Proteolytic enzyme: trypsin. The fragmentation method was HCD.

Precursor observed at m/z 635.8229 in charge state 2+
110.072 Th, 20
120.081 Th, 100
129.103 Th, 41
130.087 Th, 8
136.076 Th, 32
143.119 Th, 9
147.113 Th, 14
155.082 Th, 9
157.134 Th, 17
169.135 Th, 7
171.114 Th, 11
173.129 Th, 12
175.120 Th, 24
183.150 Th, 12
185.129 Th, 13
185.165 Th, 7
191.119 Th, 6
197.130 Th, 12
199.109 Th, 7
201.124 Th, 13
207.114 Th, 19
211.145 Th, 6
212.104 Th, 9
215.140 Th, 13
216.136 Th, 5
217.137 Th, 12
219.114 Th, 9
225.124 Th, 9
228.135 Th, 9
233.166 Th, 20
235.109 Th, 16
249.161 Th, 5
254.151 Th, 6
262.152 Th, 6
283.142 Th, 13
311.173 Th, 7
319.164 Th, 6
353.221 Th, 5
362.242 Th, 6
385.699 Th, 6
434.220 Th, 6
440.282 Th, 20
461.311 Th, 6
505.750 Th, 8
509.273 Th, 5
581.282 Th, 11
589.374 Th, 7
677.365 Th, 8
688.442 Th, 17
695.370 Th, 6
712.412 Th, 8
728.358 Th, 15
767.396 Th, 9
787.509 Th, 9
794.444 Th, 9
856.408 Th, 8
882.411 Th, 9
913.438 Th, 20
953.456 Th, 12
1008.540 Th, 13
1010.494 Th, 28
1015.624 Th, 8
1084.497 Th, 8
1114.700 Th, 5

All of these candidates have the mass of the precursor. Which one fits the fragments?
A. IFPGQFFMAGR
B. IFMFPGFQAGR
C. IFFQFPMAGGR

Best fit: A
Matched b and y ions stand at 7 for A, 3 for B and 3 for C.

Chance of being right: 0.99
Matched peaks:
* 175.120 = y1
* 434.220 = y4
* 728.358 = y6
* 856.408 = y7
* 913.438 = y8
* 1010.494 = y9
* 505.750 = y9(2+)
* 233.166 = a2
* 283.142 = internal-PGQ
* 120.081 = immonium F
Probable second peptide in the scan: VPTPNVSVVDLVVQVSKK (3+, m/z 636.71): y1 147.113, b2 197.130, y3 362.242, y4 461.311, b5 509.273, y6 688.442, b7 695.370, y7 787.509, b8 794.444, b10 1008.540, y9 1015.624